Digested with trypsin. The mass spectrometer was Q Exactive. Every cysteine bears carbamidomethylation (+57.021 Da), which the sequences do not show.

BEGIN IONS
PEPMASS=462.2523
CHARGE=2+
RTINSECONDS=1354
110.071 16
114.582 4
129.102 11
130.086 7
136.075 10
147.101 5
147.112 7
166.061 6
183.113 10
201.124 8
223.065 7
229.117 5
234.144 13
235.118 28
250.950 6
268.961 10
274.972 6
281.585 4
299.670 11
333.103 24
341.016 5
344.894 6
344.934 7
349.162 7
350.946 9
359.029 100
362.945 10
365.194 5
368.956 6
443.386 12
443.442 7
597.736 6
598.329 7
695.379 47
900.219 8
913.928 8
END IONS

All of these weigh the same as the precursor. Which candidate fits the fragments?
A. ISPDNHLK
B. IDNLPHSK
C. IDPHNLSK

The answer is C, IDPHNLSK. A count of matched b and y ions gives 2 for A, 4 for B and 6 for C.

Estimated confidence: 0.90
Matched peaks:
147.112	y1+
234.144	y2+
598.329	y5+
299.670	y5++
695.379	y6+
229.117	b2+
129.102	y1-H2O+
130.086	y1-NH3+
201.124	a2+
349.162	int PHN
365.194	int HNL
110.071	Imm-H